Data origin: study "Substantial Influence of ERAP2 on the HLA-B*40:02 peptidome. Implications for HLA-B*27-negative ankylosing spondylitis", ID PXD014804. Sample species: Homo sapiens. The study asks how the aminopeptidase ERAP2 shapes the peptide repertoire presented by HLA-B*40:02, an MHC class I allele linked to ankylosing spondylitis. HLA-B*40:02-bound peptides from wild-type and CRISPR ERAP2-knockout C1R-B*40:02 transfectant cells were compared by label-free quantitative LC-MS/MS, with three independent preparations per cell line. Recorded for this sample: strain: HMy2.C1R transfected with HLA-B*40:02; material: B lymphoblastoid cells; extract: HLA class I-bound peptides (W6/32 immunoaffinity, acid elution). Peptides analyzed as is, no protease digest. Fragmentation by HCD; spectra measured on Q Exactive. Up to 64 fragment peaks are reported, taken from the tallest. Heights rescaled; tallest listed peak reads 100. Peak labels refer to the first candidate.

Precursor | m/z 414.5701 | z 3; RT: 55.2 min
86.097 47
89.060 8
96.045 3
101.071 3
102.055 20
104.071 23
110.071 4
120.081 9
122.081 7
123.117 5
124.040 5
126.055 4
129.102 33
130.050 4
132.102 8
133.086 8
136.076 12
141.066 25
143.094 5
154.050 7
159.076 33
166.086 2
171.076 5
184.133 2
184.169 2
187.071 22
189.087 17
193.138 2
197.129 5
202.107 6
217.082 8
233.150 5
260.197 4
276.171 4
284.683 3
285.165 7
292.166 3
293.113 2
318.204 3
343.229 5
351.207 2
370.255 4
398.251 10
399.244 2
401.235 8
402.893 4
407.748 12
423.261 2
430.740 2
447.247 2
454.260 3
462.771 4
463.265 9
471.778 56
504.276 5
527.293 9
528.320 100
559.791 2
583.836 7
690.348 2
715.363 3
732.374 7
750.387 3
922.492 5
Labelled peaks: 86.097 Imm-L/I | 101.071 Imm-Q | 102.055 Imm-E | 132.102 y1 | 159.076 a2 | 187.071 b2 | 285.165 int QR | 343.229 y5++ | 398.251 y3-H2O | 407.748 y6++ | 462.771 y7-H2O++ | 463.265 y7-NH3++ | 471.778 y7++ | 527.293 int LQER | 528.320 y8++ | 583.836 y9-H2O++
First choice: GELQERIQRL 0.99
Formula: C52H92N18O17
Theoretical neutral mass: 1240.6888 Da
Precursor error: -0.3 ppm
Bonds covered: 5 of 9
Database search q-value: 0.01
Protein: Breast cancer metastasis-suppressor 1 (BRMS1, Q9HCU9)
Location: 158-167
Species: Homo sapiens